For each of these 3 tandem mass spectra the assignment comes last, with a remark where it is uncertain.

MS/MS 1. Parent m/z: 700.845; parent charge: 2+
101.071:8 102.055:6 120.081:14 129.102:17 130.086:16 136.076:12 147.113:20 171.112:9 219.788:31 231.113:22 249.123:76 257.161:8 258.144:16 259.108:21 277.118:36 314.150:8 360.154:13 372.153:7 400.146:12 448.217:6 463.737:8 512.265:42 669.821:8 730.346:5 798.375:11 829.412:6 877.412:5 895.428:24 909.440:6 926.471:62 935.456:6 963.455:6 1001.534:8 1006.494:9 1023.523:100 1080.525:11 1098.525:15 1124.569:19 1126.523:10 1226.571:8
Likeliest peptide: unidentified

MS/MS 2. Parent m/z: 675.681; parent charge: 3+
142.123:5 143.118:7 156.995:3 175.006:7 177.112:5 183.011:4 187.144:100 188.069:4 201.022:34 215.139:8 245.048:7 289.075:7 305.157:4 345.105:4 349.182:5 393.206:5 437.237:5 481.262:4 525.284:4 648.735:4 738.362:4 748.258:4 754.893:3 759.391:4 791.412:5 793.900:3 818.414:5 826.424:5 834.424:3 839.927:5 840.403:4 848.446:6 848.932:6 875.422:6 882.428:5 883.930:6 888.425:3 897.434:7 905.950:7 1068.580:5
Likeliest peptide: none found

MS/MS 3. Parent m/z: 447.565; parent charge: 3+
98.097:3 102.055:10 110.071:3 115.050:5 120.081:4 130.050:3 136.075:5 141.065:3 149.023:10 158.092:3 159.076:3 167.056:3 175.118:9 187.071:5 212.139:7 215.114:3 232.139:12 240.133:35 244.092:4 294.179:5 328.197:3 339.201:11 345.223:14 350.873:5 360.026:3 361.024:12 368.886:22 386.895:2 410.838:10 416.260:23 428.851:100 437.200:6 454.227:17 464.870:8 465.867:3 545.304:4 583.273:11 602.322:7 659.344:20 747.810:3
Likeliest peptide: [Delta:H(2)C(2)]-VNVDEVGGEALGR
Conf.: strong, 90%
Modified residues: an acetaldehyde adduct on the N-terminus; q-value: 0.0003
Identified fragments: 240.13: b2, 416.26: y4, 659.34: y7, 454.23: b4, 345.22: y3, 232.14: y2, 339.20: b3, 583.27: b5, 102.06: Imm-E, 175.12: y1, 602.32: y6, 212.14: a2, 437.20: b4-NH3, 187.07: internal GE, 115.05: internal GG, 545.30: y5, 244.09: internal GGE, 159.08: internal GE-CO, 215.11: y2-NH3, 158.09: y1-NH3, 328.20: y3-NH3, 98.10: a1

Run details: Protein cleavage by trypsin. Setup: Q Exactive HF, HCD.